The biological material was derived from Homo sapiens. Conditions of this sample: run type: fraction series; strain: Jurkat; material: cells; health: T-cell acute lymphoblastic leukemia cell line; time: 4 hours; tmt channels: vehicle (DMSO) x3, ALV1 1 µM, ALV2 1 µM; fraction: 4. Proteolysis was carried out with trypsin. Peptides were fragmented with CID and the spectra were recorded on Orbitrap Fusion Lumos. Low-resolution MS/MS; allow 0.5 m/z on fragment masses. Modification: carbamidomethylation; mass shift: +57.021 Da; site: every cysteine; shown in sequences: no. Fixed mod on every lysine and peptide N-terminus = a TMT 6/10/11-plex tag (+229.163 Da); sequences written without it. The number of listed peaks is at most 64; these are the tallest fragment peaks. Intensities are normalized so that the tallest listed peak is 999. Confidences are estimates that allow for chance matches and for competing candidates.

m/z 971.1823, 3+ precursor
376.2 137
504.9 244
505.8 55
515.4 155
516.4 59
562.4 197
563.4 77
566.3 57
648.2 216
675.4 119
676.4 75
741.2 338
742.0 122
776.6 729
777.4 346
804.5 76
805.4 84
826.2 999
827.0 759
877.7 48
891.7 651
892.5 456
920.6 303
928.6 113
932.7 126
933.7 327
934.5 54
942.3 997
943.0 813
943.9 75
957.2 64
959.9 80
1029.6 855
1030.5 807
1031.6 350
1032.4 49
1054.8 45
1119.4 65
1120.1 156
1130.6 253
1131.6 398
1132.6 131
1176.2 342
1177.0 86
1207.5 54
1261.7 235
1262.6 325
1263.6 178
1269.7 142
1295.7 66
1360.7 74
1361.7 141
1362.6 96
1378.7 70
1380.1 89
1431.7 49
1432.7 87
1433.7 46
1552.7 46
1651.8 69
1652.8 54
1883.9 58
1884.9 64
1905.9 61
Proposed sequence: NRPPGAADNTAWAVMTPQELWK (confident)
Modified residues: only the fixed ones
Formula: C125[13C]8H205N33[15N]2O36S
Calculated monoisotopic mass: 2910.5216 Da
Precursor mass error: +1.2 ppm
Intensity explained: 46%
Protein: Clustered mitochondria protein homolog (CLUH, O75153)
Species: Homo sapiens
Fragment matches: [(376.2, "y1"), (562.4, "y2"), (675.4, "y3"), (932.7, "y5"), (1029.6, "y6"), (515.4, "y6^2"), (1130.6, "y7"), (1261.7, "y8"), (1360.7, "y9"), (1431.7, "y10"), (504.9, "b8^2"), (648.2, "b11^2"), (741.2, "b12^2"), (776.6, "b13^2"), (826.2, "b14^2"), (891.7, "b15^2"), (942.3, "b16^2"), (1054.8, "b18^2"), (1119.4, "b19^2"), (805.4, "b6-17"), (563.4, "y2 iso1")]